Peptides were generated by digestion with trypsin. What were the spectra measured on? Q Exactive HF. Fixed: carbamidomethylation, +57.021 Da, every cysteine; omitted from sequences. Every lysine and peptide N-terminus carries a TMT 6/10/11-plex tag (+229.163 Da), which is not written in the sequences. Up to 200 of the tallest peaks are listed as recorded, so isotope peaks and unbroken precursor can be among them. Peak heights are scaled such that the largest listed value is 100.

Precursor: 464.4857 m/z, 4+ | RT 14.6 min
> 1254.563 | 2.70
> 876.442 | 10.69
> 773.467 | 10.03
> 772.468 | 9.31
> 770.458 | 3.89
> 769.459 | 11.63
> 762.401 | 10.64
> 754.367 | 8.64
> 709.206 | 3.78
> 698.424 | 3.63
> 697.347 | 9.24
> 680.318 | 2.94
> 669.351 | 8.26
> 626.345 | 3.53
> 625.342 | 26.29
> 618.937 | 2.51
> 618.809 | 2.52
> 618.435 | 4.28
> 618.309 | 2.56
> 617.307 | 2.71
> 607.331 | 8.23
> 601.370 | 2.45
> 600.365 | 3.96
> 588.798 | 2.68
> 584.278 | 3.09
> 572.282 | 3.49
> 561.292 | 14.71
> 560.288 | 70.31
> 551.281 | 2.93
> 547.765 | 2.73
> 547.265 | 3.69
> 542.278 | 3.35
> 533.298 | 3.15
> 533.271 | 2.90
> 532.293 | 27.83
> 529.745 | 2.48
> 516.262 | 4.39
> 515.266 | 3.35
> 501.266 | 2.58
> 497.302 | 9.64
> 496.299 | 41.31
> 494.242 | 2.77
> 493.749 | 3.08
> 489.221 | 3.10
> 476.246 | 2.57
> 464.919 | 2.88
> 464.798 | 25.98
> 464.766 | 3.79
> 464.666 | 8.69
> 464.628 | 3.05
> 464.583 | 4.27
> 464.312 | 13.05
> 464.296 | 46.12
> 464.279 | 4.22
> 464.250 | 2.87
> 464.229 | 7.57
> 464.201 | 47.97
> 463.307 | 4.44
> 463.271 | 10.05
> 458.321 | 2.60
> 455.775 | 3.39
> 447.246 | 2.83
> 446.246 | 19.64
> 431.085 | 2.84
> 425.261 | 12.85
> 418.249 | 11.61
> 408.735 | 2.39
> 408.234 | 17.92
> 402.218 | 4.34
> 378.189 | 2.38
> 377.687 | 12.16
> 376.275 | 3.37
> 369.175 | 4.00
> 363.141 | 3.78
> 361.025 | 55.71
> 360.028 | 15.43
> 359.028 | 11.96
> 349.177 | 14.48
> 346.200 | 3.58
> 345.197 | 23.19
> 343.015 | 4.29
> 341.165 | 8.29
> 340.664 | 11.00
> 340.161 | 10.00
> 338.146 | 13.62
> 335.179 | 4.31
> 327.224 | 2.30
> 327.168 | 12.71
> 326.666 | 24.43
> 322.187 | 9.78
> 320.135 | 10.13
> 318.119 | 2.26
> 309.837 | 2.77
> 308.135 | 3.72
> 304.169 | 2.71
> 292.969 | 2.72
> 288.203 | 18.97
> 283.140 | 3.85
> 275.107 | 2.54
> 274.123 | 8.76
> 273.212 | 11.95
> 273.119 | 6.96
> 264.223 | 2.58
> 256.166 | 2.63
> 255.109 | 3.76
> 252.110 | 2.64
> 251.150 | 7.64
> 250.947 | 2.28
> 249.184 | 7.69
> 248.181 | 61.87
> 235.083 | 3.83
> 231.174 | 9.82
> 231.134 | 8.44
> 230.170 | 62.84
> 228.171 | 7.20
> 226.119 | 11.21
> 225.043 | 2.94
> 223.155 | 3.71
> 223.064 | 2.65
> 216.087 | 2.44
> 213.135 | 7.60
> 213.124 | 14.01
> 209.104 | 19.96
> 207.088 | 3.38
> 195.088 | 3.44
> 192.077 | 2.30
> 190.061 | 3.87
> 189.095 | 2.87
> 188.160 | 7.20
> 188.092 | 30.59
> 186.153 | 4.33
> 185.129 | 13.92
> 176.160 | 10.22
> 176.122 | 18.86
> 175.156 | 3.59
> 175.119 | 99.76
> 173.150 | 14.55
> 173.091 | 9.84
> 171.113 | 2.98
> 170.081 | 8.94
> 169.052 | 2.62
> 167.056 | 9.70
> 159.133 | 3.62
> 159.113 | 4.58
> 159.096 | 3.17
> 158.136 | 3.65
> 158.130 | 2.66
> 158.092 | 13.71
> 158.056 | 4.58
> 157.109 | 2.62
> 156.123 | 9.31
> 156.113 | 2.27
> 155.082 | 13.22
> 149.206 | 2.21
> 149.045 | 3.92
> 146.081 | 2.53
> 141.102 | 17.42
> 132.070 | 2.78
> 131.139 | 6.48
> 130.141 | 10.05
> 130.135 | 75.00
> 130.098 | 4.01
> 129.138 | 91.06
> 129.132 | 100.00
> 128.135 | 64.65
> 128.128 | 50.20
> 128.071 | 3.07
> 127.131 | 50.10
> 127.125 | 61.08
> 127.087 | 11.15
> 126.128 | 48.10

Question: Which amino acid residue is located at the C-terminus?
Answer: That is arginine (R).

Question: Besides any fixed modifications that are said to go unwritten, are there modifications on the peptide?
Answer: Nope.

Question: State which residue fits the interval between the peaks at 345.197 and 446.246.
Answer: The gap amounts to 101.049; the matching residue is threonine (T) at residue mass 101.048.

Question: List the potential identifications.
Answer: DTNHGPQNHEAHLR, probability 99%

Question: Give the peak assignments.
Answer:
- reporter ion, 129.132
- y1, 175.119
- reporter ion, 129.138
- reporter ion, 130.135
- b3, 560.288
- reporter ion, 128.135
- intact tag, 230.170
- reporter ion, 127.125
- reporter ion, 128.128
- reporter ion, 127.131
- reporter ion, 126.128
- y4, 496.299
- a3, 532.293
- y5, 625.342
- b1, 345.197
- int AH, 209.104
- b2, 446.246
- y2, 288.203
- y1 isotope, 176.122
- y3-NH3, 408.234
- b3 isotope, 561.292
- b4++, 349.177
- y1-NH3, 158.092
- int HEA, 338.146
- int GP, 155.082
- y3, 425.261
- b5++, 377.687
- a2, 418.249
- int PQ, 226.119
- int GP-CO, 127.087
- b4-NH3++, 340.664
- y7, 876.442
- y6, 762.401
- int HEA-H2O, 320.135
- reporter ion, 130.141
- int PQN, 340.161
- intact tag isotope, 231.174
- int AHL, 322.187
- y4 isotope, 497.302
- b4, 697.347
- b5, 754.367
- b4-NH3++ isotope, 341.165
- a4, 669.351
- y5-H2O, 607.331
- int HL, 251.150
- y3++, 213.135
- reporter ion, 131.139
- b5-NH3++, 369.175
- int GPQ, 283.140
- int HL-CO, 223.155
- b8++, 547.265
- b1 isotope, 346.200
- y5 isotope, 626.345
- int HG, 195.088
- b3-H2O, 542.278
- y1-NH3 isotope, 159.096
- a3 isotope, 533.298
- y8-H2O++, 493.749
- b10++, 680.318
- y9++, 551.281
- b2 isotope, 447.246
- y8-NH3++, 494.242
- b8++ isotope, 547.765
- y5-H2O++, 304.169
- int NH, 252.110
- y1-H2O, 157.109
- b5++ isotope, 378.189